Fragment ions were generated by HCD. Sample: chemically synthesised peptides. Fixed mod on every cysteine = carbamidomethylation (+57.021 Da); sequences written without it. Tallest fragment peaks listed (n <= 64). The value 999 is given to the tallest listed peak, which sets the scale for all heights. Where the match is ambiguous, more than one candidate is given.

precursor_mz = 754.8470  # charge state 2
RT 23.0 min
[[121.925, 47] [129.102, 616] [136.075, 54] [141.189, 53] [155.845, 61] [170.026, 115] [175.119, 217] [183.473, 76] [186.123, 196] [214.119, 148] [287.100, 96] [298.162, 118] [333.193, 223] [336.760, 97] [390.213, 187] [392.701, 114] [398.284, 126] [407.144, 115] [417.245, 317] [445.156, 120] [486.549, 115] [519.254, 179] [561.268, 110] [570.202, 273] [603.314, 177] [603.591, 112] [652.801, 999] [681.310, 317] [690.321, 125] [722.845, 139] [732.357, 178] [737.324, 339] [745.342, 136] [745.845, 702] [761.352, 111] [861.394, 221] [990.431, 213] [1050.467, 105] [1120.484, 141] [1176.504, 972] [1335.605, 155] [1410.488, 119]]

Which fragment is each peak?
{"y1": 175.12, "int GK": 186.12, "b3": 333.19, "b4": 390.21, "y3": 417.25, "int GEEE": 445.16, "b5": 519.25, "y5": 603.31, "y11^2": 652.80, "y12^2": 681.31, "y6": 732.36, "precursor-H2O^2": 745.85, "y7": 861.39, "y8": 990.43, "y10": 1176.50}

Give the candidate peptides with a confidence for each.
1. FGKGEEEEADLER: very high

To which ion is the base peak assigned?
m/z 652.801: y11^2, the last 11 residues (KGEEEEADLER), charge 2+.